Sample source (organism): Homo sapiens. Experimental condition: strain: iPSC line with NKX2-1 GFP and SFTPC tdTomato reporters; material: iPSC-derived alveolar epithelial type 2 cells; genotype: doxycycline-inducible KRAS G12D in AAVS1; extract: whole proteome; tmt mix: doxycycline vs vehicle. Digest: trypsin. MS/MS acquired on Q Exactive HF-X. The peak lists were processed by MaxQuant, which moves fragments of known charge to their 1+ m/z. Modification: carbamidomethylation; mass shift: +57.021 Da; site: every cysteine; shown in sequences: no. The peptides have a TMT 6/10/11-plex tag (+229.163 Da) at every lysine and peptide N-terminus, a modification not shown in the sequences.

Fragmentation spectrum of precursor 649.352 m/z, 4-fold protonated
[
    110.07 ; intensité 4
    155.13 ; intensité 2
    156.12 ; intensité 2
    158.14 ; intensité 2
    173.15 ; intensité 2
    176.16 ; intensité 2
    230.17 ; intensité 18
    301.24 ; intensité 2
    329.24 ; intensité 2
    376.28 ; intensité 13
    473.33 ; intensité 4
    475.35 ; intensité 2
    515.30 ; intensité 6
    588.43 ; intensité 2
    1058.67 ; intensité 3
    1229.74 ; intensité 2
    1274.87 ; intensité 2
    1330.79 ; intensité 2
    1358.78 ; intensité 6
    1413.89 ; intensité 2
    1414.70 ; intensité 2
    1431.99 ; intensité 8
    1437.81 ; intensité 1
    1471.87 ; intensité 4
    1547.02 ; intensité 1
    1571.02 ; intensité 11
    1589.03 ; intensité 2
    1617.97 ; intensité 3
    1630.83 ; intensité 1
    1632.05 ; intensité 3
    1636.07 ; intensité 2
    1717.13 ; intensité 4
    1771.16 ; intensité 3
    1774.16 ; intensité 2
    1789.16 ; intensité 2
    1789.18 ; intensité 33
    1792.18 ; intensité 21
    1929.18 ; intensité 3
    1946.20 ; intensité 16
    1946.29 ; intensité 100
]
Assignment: DGSAFEDGLRHPFIVNHPK (0.60)
Measured neutral mass: 2593.379 Da
Identified fragments:
immonium H	110.07
cleaved tag	230.17
y1	376.28
y2	473.33
b11	1414.70